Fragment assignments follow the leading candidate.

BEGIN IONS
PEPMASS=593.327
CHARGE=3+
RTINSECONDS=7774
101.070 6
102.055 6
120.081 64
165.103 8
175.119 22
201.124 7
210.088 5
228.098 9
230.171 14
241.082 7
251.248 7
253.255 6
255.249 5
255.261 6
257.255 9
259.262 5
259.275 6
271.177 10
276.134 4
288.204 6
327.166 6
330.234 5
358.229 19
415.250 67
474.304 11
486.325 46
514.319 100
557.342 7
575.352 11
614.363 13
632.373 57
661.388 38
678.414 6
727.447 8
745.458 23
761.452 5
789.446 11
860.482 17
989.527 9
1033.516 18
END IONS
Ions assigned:
* 101.070 = Imm-Q
* 102.055 = Imm-E
* 120.081 = Imm-F
* 175.119 = y1
* 230.171 = tag ion
* 271.177 = y2-NH3
* 276.134 = FQ internal
* 288.204 = y2
* 330.234 = a1
* 358.229 = b1
* 415.250 = b2
* 474.304 = y4
* 486.325 = a3
* 514.319 = b3
* 557.342 = y5-H2O
* 575.352 = y5
* 614.363 = y6-H2O
* 632.373 = y6
* 661.388 = b4
* 727.447 = y7-H2O
* 745.458 = y7
* 761.452 = a5
* 789.446 = b5
* 860.482 = y8
* 989.527 = y9
* 1033.516 = b7
Suggested sequence: (tmt)-QGVFQEDLGTSVLR, probability 99%
Modified residues: a TMT 6/10/11-plex tag on the N-terminus
Chemical formula: C75[13C]4H129N20[15N]O25
Explained intensity: 87%
Bonds covered: 12 of 13
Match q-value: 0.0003
Protein match: Hemicentin (MGAL_10B080493, A0A8B6D6P0)
Location: 1764-1777
Neutral mass: 1776.959 Da

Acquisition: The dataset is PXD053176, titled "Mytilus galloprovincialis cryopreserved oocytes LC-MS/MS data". The sample comes from Mytilus galloprovincialis. The sample: material: oocytes; multiplexed conditions: seawater control, DMSO 1.5 M, ethylene glycol 1.5 M, each cryoprotectant with flash freezing or monitored slow freezing; fraction: 4. Enzymatic digestion was performed using trypsin. Data were collected on LTQ Orbitrap Elite.